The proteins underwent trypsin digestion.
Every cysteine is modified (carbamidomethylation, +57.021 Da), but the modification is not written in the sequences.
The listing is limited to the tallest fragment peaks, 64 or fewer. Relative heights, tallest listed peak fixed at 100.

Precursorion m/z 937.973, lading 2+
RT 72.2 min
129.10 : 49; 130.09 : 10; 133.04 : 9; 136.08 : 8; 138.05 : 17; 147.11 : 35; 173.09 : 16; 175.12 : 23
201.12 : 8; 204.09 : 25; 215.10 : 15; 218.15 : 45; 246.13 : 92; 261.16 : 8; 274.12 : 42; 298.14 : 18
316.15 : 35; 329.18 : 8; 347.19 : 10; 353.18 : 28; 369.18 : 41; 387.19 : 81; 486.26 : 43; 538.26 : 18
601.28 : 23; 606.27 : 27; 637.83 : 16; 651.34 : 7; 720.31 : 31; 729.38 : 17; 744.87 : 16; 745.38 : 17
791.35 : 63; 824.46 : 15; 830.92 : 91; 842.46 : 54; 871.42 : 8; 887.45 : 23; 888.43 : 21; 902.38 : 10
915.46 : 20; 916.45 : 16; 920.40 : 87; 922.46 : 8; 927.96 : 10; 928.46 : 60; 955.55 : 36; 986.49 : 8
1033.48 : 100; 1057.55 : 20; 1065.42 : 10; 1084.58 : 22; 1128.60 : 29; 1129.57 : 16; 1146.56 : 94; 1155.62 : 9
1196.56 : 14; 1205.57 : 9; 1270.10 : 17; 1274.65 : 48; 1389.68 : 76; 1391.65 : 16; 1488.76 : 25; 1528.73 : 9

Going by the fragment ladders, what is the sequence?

The neutral mass calculated from the precursor m/z 937.973 and charge 2+ is 1873.931 Da.

The y series goes from the C-terminus, and its starting value is water plus a proton (19.018):
y1 147.11: +128.09 = K
y2 218.15: +71.04 = A
y3 347.19: +129.04 = E
y? 606.27: +259.08 = possibly C(+57.02) + V, or M + Q (order not shown)
y? 720.31: +114.04 = N
y? 791.35: +71.04 = A
y? 920.40: +129.05 = E
y? 1033.48: +113.08 = L/I
y? 1146.56: +113.08 = L/I
y? 1274.65: +128.09 = K
y? 1389.68: +115.03 = D
y? 1488.76: +99.08 = V
The last y ion falls 386.18 short of MH+, which corresponds to a gap that this step does not resolve

Beginning at a proton (1.007), read the b ions from the N-terminus:
b2 215.10: +214.09 = possibly D + V (order not shown)
b3 316.15: +101.05 = T
b4 387.19: +71.04 = A
b5 486.26: +99.07 = V
b6 601.28: +115.02 = D
b7 729.38: +128.10 = K
b8 842.46: +113.08 = L/I
b9 955.55: +113.09 = L/I
b10 1084.58: +129.03 = E
b11 1155.62: +71.04 = A
b? 1528.73: +373.11 = a gap that this step does not resolve
Last b ion to whole peptide (MH+, less water): 328.20 = a gap that this step does not resolve

Partial sequence: <214.09>TAVDKLLEAN<259.08>EAK. Mass does not tell L from I, so L stands for either.

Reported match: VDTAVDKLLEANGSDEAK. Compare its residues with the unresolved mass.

214.09 Da is VD, whose residues add up to 214.095.
259.08 Da is GSD, whose residues add up to 259.080.
The peptide's calculated mass is 1873.927 Da.

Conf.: 0.99
Marked peaks: 147.11 = y1 +K; 218.15 = y2 +A; 347.19 = y3 +E; 606.27 = y6 +GSD; 720.31 = y7 +N; 791.35 = y8 +A; 920.40 = y9 +E; 1033.48 = y10 +L; 1146.56 = y11 +L; 1274.65 = y12 +K; 637.83 = y12^2; 1389.68 = y13 +D; 1488.76 = y14 +V; 830.92 = y16^2 +TA; 888.43 = y17^2 +D; 215.10 = b2 +VD; 316.15 = b3 +T; 387.19 = b4 +A; 486.26 = b5 +V; 601.28 = b6 +D; 729.38 = b7 +K; 842.46 = b8 +L; 955.55 = b9 +L; 1084.58 = b10 +E; 1155.62 = b11 +A; 1528.73 = b15; 129.10 = y1-H2O; 130.09 = y1-NH3; 201.12 = y2-NH3; 329.18 = y3-H2O; 902.38 = y9-H2O; 298.14 = b3-H2O; 369.18 = b4-H2O; 824.46 = b8-H2O; 173.09 = int. TA